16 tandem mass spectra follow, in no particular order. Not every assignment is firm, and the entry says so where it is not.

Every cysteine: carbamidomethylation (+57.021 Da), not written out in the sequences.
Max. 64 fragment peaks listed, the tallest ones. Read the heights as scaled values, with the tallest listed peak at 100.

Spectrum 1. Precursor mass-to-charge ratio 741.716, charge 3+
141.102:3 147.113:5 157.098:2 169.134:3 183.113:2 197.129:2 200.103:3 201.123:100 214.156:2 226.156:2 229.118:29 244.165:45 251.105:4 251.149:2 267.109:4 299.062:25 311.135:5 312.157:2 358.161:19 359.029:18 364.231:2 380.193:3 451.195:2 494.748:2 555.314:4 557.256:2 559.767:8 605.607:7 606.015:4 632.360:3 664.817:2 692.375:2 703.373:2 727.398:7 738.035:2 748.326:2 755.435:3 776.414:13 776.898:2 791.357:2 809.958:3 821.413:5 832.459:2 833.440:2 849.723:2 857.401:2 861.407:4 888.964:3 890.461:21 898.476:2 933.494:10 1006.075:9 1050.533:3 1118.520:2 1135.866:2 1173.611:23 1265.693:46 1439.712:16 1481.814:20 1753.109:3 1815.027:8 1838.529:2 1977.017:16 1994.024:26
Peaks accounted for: y1 = 147.113; y2 = 244.165; y6 = 632.360; y8 = 776.414; y9 = 890.461; y12 = 1173.611; y14 = 1439.712; y15(2+) = 776.898; y16(2+) = 833.440; y19 = 1994.024; b2 = 229.118; b3 = 358.161; b5 = 557.256; y2-H2O = 226.156; y8-NH3(2+) = 380.193; y17-NH3(2+) = 888.964; a2 = 201.123; internal VP-CO = 169.134; internal VP = 197.129; internal AQ = 200.103; internal IH = 251.149; internal HE = 267.109; internal LIH = 364.231; internal HEPS = 451.195
Peptide: DIEAQLIHEPSVNGSSTTVPK via the M+1 peak
Confidence: secure, 99%
Alternatives: none found
Cleavages seen: 11 of 20; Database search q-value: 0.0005; Taxon: Mus musculus; Residues whose order the peaks leave open: D1-I2, A4-Q5, H8-E9, P10-V12, G14-S15, S16-V19

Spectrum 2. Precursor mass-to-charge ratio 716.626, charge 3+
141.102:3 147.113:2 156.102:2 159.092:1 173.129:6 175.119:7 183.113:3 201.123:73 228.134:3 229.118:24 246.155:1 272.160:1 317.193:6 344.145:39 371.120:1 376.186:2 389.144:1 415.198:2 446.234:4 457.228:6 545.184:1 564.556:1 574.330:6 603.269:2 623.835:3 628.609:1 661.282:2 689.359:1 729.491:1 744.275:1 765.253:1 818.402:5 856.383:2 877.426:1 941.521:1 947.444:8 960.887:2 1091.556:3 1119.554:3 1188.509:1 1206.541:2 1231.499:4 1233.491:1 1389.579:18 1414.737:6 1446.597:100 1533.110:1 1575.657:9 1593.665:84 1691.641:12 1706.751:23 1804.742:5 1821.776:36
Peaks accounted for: y1 = 175.119; y2 = 246.155; y3 = 317.193; y4 = 446.234; y5 = 574.330; y6 = 689.359; y7 = 818.402; y8 = 947.444; y10(2+) = 603.269; y12(2+) = 744.275; y14 = 1691.641; y15 = 1804.742; b2 = 229.118; b3 = 344.145; b4 = 457.228; y10-NH3 = 1188.509; y12-H3PO4 = 1389.579; y13-H3PO4 = 1446.597; y14-H3PO4 = 1593.665; y15-H3PO4 = 1706.751; y16-H3PO4 = 1821.776; a2 = 201.123; internal DLF = 376.186
Peptide: DIDLFGS[Phospho]DEEEEDKEAAR
Confidence: probable, 95%
Alternatives: none found
Cleavages seen: 13 of 17; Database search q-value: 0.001; Taxon: Mus musculus; Residues whose order the peaks leave open: D1-I2, F5-G6, S7-D8

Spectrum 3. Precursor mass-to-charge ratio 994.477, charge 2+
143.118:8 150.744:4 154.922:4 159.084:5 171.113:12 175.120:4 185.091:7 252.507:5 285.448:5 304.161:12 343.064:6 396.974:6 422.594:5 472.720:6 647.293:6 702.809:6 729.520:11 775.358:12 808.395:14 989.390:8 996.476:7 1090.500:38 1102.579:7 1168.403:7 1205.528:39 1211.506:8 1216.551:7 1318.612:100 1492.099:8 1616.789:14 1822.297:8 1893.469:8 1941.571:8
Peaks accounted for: y1 = 175.120; y2 = 304.161; y6 = 775.358; y9 = 1090.500; y10 = 1205.528; y11 = 1318.612; y14(2+) = 808.395; b2 = 171.113; a2 = 143.118; internal PS = 185.091
Peptide: AVSDPSILDSLDLNEDER
Confidence: probable, 90%
Alternatives: none found
Cleavages seen: 8 of 17; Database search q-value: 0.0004; Taxon: Mus musculus; Residues whose order the peaks leave open: A1-V2, S3-D4, P5-I7, S10-D12, L13-D16

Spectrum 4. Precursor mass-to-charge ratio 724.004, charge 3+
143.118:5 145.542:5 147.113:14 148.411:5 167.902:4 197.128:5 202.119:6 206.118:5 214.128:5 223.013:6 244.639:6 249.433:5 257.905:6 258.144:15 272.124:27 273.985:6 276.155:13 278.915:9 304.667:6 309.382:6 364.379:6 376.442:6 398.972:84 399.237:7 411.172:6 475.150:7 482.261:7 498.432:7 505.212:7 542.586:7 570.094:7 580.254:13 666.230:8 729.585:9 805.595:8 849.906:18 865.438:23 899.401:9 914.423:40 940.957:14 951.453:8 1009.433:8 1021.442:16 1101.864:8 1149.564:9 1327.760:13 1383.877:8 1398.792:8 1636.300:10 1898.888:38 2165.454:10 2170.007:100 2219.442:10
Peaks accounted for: y1 = 147.113; y2 = 276.155; y8 = 865.438; y10 = 1149.564; y15(2+) = 849.906; y16(2+) = 914.423; y17 = 1898.888; b3 = 272.124; b7 = 666.230; b10 = 1021.442; y2-H2O = 258.144; precursor = 2170.007
Peptide: GDVAEGDLIEHFSQFGAVEK with a sodium ion in place of a proton (+21.982 Da); the site is not settled
Confidence: uncertain, 40%
Alternatives: none found

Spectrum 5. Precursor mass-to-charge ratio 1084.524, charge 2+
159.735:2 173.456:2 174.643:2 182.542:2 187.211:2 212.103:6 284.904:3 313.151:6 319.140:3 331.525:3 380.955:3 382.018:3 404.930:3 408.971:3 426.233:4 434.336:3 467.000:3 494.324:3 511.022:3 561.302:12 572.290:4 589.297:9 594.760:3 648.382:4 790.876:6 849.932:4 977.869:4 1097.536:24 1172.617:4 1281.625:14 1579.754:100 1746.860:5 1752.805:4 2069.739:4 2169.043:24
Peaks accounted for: y2 = 319.140; y12 = 1097.536; y14 = 1281.625; y17 = 1579.754; b4 = 426.233; b5 = 589.297; a5 = 561.302; internal PN = 212.103; internal PNT = 313.151
Peptide: LPNTYPNSPSPGPGGLGGSVHY
Confidence: uncertain, 60%
Alternatives: none found

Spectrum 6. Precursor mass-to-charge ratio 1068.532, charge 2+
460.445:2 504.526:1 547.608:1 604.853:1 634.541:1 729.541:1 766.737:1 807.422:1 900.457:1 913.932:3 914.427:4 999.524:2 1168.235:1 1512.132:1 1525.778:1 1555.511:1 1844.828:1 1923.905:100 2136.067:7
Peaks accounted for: -
Peptide: not identified

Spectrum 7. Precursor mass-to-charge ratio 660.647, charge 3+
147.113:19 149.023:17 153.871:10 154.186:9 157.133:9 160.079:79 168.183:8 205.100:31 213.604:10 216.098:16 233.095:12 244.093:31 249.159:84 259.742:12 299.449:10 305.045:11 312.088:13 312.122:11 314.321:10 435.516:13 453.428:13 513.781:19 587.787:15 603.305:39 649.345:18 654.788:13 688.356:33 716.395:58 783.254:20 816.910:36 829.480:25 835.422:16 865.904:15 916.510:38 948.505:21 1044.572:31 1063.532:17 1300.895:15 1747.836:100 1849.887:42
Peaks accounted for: y1 = 147.113; y4 = 649.345; y5 = 835.422; y6 = 948.505; y7 = 1063.532; y10(2+) = 688.356; y12(2+) = 816.910; y13 = 1747.836; b2 = 233.095; y8-NH3(2+) = 587.787; y13-NH3(2+) = 865.904; a2 = 205.100
Peptide: MTDQEAIQDLWQW[Dioxidation]RK
Confidence: probable, 85%
Alternatives: none found
Cleavages seen: 8 of 14; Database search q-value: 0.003; Taxon: Mus musculus; Residues whose order the peaks leave open: M1-T2, Q4-E5, A6-Q8, Q12-R14

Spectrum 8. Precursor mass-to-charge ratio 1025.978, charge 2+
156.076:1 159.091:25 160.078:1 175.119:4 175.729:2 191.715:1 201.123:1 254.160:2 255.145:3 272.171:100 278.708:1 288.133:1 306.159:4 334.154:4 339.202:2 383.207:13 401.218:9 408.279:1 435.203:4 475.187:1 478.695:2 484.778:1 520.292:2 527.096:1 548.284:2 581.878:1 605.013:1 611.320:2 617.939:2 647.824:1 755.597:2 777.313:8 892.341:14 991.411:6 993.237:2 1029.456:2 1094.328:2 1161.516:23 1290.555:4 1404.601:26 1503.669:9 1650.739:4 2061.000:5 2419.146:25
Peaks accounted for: y1 = 175.119; y2 = 272.171; y6 = 777.313; y7 = 892.341; y8 = 991.411; y10 = 1161.516; y11 = 1290.555; y12 = 1404.601; y13 = 1503.669; y14 = 1650.739; b3 = 401.218; b4 = 548.284; y2-H2O = 254.160; y2-NH3 = 255.145; b3-H2O = 383.207; a4 = 520.292; internal TW = 288.133; internal WF-CO = 306.159; internal WF = 334.154; internal TWF = 435.203; W immonium = 159.091
Peptide: LTWFVNEGLVDGW[Dioxidation]DDPR
Confidence: probable, 85%
Alternatives: none found
Cleavages seen: 10 of 16; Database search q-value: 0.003; Taxon: Mus musculus; Residues whose order the peaks leave open: L1-W3, G8-L9, G12-D15

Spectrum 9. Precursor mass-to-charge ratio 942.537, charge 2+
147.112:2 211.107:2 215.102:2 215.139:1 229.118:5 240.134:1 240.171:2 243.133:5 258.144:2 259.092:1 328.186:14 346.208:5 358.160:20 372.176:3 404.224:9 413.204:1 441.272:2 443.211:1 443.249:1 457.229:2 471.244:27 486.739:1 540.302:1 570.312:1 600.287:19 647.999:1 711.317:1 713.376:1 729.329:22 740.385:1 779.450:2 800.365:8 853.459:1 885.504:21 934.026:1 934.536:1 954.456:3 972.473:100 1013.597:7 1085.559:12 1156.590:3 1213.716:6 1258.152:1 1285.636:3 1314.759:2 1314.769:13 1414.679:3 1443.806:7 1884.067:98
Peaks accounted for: -
Peptide: no reliable match

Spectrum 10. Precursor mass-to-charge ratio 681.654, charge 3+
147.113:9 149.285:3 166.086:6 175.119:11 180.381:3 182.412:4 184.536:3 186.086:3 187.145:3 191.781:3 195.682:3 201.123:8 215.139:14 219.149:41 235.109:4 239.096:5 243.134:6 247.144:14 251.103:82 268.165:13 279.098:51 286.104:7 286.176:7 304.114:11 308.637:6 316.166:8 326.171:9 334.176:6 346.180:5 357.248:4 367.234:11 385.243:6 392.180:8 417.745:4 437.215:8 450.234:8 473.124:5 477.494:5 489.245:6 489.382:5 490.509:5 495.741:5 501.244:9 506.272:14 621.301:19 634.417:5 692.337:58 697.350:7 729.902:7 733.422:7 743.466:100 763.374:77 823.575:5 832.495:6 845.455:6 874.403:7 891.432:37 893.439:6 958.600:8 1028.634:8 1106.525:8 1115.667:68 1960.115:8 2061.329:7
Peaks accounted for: y1 = 175.119; y3 = 506.272; y4 = 621.301; y5 = 692.337; y6 = 763.374; y7 = 891.432; y9 = 1106.525; b2 = 279.098; b3 = 392.180; y3-NH3 = 489.245; y7-NH3 = 874.403; y7-H2O(2+) = 437.215; y8-H2O(2+) = 501.244; a2 = 251.103; internal TL-CO = 187.145; internal TL = 215.139; internal LE = 243.134; internal TLM = 346.180
Peptide: DYLETLMASQQAADW[Dioxidation]IR
Confidence: probable, 90%
Alternatives: none found
Cleavages seen: 9 of 16; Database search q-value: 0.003; Taxon: Mus musculus; Residues whose order the peaks leave open: D1-Y2, E4-A8, S9-Q10, W15-I16

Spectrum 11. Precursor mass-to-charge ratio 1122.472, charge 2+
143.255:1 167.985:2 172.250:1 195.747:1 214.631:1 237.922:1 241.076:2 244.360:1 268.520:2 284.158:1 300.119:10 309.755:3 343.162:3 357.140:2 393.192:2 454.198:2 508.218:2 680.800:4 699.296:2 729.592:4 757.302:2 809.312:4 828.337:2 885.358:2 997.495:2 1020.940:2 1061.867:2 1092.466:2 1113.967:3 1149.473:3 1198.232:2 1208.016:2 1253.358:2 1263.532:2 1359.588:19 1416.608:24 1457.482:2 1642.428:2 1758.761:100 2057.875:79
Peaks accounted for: y3 = 393.192; y4 = 508.218; y7 = 809.312; y10 = 1092.466; y13 = 1359.588; y14 = 1416.608; y18 = 1758.761; y21 = 2057.875; b3 = 300.119; b4 = 357.140; b8 = 757.302; b9 = 828.337; b10 = 885.358; precursor-NH3(2+) = 1113.967; internal P[Oxidation]GTA = 343.162
Peptide: GEP[Oxidation]GEP[Oxidation]GTAGPP[Oxidation]GPSVGDEDSMR
Confidence: favoured, 70%
Alternatives: none found

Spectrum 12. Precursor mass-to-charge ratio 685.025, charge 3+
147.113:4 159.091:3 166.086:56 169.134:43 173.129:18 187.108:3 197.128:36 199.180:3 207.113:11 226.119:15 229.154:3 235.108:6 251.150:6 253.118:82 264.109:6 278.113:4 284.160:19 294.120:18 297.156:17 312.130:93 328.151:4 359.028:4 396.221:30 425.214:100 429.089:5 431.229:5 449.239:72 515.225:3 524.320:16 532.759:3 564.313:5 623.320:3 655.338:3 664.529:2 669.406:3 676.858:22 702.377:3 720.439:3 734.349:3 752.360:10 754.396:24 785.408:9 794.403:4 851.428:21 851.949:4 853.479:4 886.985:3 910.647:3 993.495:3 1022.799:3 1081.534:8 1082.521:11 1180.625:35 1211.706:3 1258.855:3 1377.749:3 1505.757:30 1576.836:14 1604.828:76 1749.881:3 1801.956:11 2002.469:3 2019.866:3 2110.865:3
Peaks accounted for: y1 = 166.086; y2 = 253.118; y4 = 449.239; b3 = 312.130; b4 = 425.214; b6 = 623.320; b7 = 752.360; b8 = 851.428; b14 = 1505.757; b15 = 1604.828; y2-H2O = 235.108; y4-H2O = 431.229; b3-H2O = 294.120; b7-H2O = 734.349; b15-NH3(2+) = 794.403; a15 = 1576.836; internal VP-CO = 169.134; internal VS = 187.108; internal VP = 197.128; internal PQ = 226.119; internal HL = 251.150; internal PVS = 284.160; internal PQA = 297.156; internal PTE = 328.151; internal PQAV = 396.221
Peptide: SSHLPTEVTEKPQAVPVSF
Confidence: secure, 99%
Alternatives: none found
Cleavages seen: 9 of 18; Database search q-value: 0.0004; Taxon: Mus musculus; Residues whose order the peaks leave open: S1-H3, P5-T6, T9-A14, P16-V17

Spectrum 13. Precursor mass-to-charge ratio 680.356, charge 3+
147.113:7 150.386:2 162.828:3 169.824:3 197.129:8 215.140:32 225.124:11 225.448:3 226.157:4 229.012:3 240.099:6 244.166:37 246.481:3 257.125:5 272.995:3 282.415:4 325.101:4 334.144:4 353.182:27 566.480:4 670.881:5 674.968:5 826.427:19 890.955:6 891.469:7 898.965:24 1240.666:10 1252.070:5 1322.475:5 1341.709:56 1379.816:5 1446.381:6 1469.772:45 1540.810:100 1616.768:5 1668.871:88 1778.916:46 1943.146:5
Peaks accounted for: y1 = 147.113; y2 = 244.166; y11 = 1240.666; y12 = 1341.709; y13 = 1469.772; y14 = 1540.810; y15 = 1668.871; y16(2+) = 898.965; y2-H2O = 226.157; y15-NH3(2+) = 826.427; y16-H2O = 1778.916; b2-H2O = 225.124; b3-H2O = 353.182; a2 = 215.140; internal QQ = 257.125
Peptide: ELQQAQTARPDSTQIQPK
Confidence: probable, 90%
Alternatives: none found
Cleavages seen: 8 of 17; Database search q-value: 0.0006; Taxon: Mus musculus; Residues whose order the peaks leave open: E1-L2, A8-Q16

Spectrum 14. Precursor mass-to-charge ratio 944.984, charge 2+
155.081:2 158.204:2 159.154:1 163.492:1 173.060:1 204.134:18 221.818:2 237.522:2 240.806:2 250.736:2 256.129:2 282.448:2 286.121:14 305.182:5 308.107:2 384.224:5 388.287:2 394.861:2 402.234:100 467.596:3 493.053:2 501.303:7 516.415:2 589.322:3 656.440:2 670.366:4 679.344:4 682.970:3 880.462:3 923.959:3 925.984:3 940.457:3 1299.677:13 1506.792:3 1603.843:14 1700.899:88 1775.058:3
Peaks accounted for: y2 = 204.134; y3 = 305.182; y4 = 402.234; y5 = 501.303; y14 = 1506.792; y15 = 1603.843; y16 = 1700.899; b3 = 286.121; y4-H2O = 384.224; internal GP = 155.081; internal PTG = 256.129
Peptide: MGPPGGLQEFNFIVPTGK
Confidence: probable, 90%
Alternatives: none found
Cleavages seen: 7 of 17; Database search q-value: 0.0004; Taxon: Mus musculus; Residues whose order the peaks leave open: M1-G2, G5-I13, G17-K18

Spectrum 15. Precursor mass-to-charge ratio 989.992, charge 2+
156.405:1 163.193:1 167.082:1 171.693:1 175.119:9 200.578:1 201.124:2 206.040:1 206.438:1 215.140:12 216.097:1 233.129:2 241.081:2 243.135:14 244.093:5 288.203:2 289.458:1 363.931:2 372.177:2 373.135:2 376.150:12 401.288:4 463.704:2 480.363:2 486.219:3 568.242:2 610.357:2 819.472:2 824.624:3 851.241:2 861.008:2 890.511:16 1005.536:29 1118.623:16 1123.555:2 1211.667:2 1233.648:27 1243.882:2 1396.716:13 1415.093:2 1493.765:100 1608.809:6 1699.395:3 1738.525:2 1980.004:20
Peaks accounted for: y1 = 175.119; y2 = 288.203; y3 = 401.288; y6 = 819.472; y7 = 890.511; y8 = 1005.536; y9 = 1118.623; y10 = 1233.648; y11 = 1396.716; y12 = 1493.765; b2 = 243.135; b3 = 372.177; b4 = 486.219; a2 = 215.140; internal SI = 201.124; internal EN-CO = 216.097; internal EN = 244.093; internal EEN = 373.135; internal PYD = 376.150
Peptide: LEENPYDLDAW[Dioxidation]SILIR
Confidence: probable, 85%
Alternatives: none found
Cleavages seen: 12 of 15; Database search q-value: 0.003; Taxon: Mus musculus; Residues whose order the peaks leave open: L1-E2, W11-I13

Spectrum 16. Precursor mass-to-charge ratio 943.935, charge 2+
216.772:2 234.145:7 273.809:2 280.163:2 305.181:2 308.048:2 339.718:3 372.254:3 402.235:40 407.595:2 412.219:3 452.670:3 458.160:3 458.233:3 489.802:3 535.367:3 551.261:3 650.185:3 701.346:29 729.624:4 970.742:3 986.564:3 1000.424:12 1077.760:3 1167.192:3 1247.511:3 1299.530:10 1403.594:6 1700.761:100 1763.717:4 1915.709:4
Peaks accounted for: y2 = 234.145; y3 = 305.181; y4 = 402.235; y7 = 701.346; y13 = 1403.594; y16 = 1700.761; internal PSLN = 412.219
Peptide: SVPSLNSEQEDPSDPASK
Confidence: probable, 90%
Alternatives: none found
Cleavages seen: 6 of 17; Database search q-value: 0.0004; Taxon: Mus musculus; Residues whose order the peaks leave open: S1-V2, P3-L5, N6-D11, P12-D14, S17-K18

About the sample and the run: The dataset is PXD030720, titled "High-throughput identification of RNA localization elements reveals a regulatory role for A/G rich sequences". The sample is from Mus musculus. Protein cleavage by trypsin. The mass spectrometer used for acquisition was Q Exactive HF. Peaks come from MaxQuant's processed lists, in which most multiply charged fragments are given as 1+.